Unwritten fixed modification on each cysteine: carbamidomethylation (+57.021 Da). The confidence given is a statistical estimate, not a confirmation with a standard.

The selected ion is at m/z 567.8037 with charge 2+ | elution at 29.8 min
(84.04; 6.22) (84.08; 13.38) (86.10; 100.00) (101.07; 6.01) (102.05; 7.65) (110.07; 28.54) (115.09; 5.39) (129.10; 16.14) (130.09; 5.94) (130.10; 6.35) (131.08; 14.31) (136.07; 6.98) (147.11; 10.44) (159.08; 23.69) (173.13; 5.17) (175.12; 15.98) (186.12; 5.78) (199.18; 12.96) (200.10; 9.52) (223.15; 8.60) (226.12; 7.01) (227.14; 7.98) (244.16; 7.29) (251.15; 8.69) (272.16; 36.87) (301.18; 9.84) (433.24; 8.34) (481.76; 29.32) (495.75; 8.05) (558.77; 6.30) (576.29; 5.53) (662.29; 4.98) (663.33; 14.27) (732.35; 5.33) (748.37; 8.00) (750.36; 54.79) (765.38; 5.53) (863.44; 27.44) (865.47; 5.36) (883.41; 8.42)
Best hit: SALLSSSSTGPK
Confidence: firm
Other contenders: none in contention
Mods: none; Chemical formula: C47H83N13O19; Theoretical neutral mass: 1133.5928 Da; Precursor neutral mass: 1133.593 Da
Fragment matches:
- y1+ +K, 147.11
- y2+ +P, 244.16
- y3+ +G, 301.18
- y6+ +SST, 576.29
- y7+ +S, 663.33
- y8+ +S, 750.36
- y9+ +L, 863.44
- b2+ +SA, 159.08
- b3+ +L, 272.16
- y1-H2O+, 129.10
- y1-NH3+, 130.09
- y2-NH3+, 227.14
- y8-H2O+, 732.35
- a2+, 131.08
- imm K-NH3, 84.08
- imm L/I, 86.10

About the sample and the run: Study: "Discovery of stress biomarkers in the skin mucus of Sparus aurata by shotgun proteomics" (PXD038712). This one is from Sparus aurata. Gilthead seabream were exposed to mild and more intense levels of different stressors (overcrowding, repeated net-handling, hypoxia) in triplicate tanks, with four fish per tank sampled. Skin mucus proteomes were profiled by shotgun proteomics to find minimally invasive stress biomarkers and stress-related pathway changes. Sample conditions: material: skin mucus; treatment: hypoxia. The proteins had been digested by trypsin. The data come from Q Exactive.